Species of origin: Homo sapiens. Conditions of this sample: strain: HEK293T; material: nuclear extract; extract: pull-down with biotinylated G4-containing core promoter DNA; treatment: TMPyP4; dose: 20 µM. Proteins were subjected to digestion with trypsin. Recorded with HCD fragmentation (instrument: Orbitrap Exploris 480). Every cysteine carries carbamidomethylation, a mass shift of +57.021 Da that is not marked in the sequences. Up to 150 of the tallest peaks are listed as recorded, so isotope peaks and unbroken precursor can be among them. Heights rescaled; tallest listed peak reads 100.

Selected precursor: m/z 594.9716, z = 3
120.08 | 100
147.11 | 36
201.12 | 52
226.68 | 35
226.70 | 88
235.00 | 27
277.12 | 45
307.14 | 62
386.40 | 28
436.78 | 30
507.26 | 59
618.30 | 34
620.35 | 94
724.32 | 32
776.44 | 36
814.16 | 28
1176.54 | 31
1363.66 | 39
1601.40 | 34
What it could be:
1. EVFELLEM(ox)GVLSLCK, probable, 90%
Molecular formula: C79H131N17O25S2; Calculated mass: 1781.8943 Da; Precursor mass error: -0.8 ppm; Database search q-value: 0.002; Protein: Protein CMSS1 (CMSS1, Q9BQ75); Position in protein: 256-270; Organism: Homo sapiens; Stretches of unproven order: E1-M8, G9-V10, S12-L13
Peak labels:
* 120.08 = immonium F
* 147.11 = y1
* 201.12 = a2
* 277.12 = int. FE
* 307.14 = y2
* 507.26 = y4
* 620.35 = y5
* 776.44 = y7